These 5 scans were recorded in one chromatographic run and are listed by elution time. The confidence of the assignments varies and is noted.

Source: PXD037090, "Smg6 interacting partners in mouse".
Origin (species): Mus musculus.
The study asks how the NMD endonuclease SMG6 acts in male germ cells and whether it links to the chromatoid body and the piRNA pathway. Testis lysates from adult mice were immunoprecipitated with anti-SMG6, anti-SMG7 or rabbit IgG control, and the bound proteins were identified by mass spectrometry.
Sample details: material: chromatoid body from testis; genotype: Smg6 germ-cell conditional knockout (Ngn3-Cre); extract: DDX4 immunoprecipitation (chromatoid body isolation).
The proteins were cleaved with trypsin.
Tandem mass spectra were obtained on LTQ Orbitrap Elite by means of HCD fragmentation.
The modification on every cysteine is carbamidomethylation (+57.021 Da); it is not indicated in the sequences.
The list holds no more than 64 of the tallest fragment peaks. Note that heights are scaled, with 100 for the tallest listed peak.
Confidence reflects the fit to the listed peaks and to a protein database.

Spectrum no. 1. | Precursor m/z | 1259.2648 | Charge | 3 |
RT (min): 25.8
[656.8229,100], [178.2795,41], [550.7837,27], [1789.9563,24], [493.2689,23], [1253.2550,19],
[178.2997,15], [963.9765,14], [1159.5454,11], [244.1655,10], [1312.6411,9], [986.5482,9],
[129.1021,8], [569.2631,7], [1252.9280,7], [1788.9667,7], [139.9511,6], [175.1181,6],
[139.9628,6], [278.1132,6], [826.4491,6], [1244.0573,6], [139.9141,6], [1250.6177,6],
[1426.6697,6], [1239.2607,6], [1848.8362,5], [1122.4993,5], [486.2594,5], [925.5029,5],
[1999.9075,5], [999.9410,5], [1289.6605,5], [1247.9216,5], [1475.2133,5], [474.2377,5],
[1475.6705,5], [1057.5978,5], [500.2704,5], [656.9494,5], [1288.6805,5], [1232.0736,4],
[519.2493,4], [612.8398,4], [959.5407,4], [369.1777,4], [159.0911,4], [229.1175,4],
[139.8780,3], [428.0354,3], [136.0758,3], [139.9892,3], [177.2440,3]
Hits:
1. ALDRLQEVPHEGPMCDLLWSDPDDRGGWGISPR as its M+1 isotope | high
Mods: only the fixed ones
Peaks accounted for:
175.12	y_1
493.27	y_9++
550.78	y_10++
1312.64	y_12
656.82	y_12++
963.98	y_17++
1244.06	y_22++
826.45	b_7
925.50	b_8
1848.84	b_16
1232.07	b_21++
1252.93	precursor-H2O+++
1253.26	precursor-NH3+++
229.12	int. LD
159.09	immonium W

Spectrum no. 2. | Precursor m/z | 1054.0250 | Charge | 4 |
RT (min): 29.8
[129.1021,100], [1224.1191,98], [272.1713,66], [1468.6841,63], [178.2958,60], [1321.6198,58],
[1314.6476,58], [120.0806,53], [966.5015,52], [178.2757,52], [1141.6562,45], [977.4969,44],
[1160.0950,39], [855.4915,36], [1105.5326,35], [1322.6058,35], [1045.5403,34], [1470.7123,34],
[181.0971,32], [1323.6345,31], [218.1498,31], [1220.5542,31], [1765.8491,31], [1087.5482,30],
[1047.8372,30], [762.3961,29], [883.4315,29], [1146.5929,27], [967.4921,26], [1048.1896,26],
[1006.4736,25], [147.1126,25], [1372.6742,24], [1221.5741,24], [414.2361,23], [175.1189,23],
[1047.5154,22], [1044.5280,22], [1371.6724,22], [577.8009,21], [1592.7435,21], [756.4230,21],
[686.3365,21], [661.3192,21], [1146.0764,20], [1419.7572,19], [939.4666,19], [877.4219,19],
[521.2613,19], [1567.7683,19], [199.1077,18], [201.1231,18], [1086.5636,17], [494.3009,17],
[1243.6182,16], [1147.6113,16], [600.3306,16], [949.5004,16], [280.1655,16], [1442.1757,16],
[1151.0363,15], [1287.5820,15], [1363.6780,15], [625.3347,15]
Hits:
1. GVKEGATLVCGGNQVPRPGFFFQPTVFTDVEDHMYIAK as its M+1 isotope | very high
Mods: only the fixed ones
Peaks accounted for:
147.11	y_1
218.15	y_2
494.30	y_4
625.33	y_5
762.40	y_6
877.42	y_7
1006.47	y_8
1105.53	y_9
1220.55	y_10
1321.62	y_11
661.32	y_11++
1468.68	y_12
1765.85	y_15
883.43	y_15++
1047.52	y_27+++
414.24	b_4
756.42	b_8
855.49	b_9
1243.62	b_13
1371.67	b_14
686.34	b_14++
1470.71	b_15
1567.77	b_16
1086.56	b_21++
1160.10	b_22++
1224.12	b_23++
201.12	y_2-NH3
199.11	b_4-NH3++
1314.65	b_25-NH3++
1363.68	b_26-H2O++
129.10	a_2
120.08	immonium F
1372.67	b_14 M+1

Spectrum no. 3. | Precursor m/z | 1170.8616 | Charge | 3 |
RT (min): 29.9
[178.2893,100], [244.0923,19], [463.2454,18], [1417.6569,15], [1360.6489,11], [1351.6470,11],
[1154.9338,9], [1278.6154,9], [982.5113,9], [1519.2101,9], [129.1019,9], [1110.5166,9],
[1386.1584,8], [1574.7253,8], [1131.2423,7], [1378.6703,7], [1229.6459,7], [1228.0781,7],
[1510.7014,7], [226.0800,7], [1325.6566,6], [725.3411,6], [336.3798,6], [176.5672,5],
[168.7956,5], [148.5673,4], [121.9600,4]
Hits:
1. NESCSVNYTTDFIYQLYSEEGKGVFDCRK as its M+1 isotope | low
2. NESCSVN[Deamidated]YTTDFIYQLYSEEGKGVFDCRK | very low
Peaks accounted for under the best match:
463.25	y_3
725.34	y_5
1574.73	y_13
1228.08	y_20++
1278.62	y_21++
244.09	b_2
129.10	y_1-H2O
226.08	b_2-H2O

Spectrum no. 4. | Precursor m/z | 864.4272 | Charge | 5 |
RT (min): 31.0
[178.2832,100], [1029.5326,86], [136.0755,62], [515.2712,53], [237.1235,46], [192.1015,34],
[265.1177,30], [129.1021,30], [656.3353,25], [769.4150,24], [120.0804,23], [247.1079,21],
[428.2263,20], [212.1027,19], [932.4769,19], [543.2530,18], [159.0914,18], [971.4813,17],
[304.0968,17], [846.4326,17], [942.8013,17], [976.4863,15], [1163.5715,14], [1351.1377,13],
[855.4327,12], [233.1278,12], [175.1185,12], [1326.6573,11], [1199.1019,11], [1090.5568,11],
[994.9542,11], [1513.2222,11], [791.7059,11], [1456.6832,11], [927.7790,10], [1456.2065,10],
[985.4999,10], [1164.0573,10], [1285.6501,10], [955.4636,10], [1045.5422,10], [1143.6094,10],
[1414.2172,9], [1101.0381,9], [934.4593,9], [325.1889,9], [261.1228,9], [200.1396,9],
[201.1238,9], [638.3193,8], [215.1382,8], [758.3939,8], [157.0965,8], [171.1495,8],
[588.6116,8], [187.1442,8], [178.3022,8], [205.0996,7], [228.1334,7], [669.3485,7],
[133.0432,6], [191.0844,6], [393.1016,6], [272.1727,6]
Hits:
1. YTMGDAPDYDQSQWLNEKFKLGLDFPNLPYLIDGSHK as its M+2 isotope | low
Peaks accounted for:
428.23	y_4
543.25	y_5
656.34	y_6
769.42	y_7
932.48	y_8
1029.53	y_9
515.27	y_9++
265.12	b_2
1351.14	b_23++
129.10	y_1-H2O
638.32	y_6-H2O
1414.22	y_24-NH3++
247.11	b_2-H2O
237.12	a_2
200.14	int. LN-CO
212.10	int. PN
228.13	int. LN
233.13	int. PY-CO
261.12	int. PY
304.10	int. MGD
325.19	int. PNL
120.08	immonium F
136.08	immonium Y
159.09	immonium W

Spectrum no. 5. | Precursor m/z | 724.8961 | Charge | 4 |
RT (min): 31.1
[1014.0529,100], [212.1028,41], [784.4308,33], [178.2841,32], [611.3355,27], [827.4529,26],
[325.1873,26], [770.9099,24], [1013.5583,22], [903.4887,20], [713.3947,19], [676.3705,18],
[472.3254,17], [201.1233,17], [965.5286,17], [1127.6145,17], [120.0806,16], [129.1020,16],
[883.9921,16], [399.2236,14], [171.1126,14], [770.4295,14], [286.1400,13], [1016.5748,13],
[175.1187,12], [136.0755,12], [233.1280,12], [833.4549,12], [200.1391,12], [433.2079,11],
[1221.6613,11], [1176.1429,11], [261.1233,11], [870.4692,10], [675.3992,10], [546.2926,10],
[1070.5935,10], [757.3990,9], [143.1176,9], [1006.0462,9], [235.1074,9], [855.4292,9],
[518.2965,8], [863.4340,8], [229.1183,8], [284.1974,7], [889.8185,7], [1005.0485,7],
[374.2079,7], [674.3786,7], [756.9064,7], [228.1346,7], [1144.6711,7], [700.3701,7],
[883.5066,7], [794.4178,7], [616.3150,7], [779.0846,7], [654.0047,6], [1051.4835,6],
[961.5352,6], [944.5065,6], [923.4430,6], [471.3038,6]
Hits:
1. LGLDFPNLPYLIDGSHKITQSN[Deamidated]AILR | high
Mods: deamidation on N22
Peaks accounted for:
175.12	y_1
472.33	y_4
674.38	y_6
903.49	y_8
1016.57	y_9
1144.67	y_10
713.39	y_13++
770.91	y_14++
827.45	y_15++
883.99	y_16++
965.53	y_17++
1014.05	y_18++
676.37	y_18+++
1070.59	y_19++
1127.61	y_20++
1176.14	y_21++
784.43	y_21+++
833.45	y_22+++
171.11	b_2
284.20	b_3
399.22	b_4
546.29	b_5
870.47	b_8
1005.05	y_18-H2O++
143.12	a_2
518.30	a_5
200.14	int. NL-CO
201.12	int. LD-CO
212.10	int. PN
228.13	int. NL
229.12	int. LD
233.13	int. PY-CO
261.12	int. PY
286.14	int. GLD
325.19	int. PNL
374.21	int. LPY
433.21	int. GLDF
120.08	immonium F
136.08	immonium Y